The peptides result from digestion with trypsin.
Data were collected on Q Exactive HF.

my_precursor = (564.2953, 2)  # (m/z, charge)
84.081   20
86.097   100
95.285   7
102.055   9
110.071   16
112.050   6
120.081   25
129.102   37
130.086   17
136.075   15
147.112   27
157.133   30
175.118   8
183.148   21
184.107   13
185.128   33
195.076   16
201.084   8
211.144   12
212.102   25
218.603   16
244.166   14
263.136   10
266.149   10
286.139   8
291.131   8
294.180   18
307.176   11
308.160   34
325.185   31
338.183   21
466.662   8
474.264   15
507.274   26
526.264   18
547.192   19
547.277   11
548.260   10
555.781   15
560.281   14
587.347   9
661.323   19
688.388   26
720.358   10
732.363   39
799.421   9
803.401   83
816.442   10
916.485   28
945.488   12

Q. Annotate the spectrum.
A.
m/z 147.112: y(1)
m/z 294.180: y(2)
m/z 560.281: y(4)
m/z 661.323: y(5)
m/z 732.363: y(6)
m/z 803.401: y(7)
m/z 916.485: y(8)
m/z 507.274: y(9)^2
m/z 212.102: b(2)
m/z 325.185: b(3)
m/z 129.102: y(1)-H2O
m/z 130.086: y(1)-NH3
m/z 195.076: b(2)-NH3
m/z 307.176: b(3)-H2O
m/z 308.160: b(3)-NH3
m/z 184.107: a(2)
m/z 555.781: precursor-NH3^2
m/z 157.133: int LA-CO
m/z 183.148: int PL-CO
m/z 185.128: int LA
m/z 211.144: int PL
m/z 84.081: imm. K-NH3
m/z 86.097: imm. L/I
m/z 102.055: imm. E
m/z 110.071: imm. H
m/z 120.081: imm. F

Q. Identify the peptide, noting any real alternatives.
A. NPLAATHEFK - 99%

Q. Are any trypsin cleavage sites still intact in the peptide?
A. Count: 0.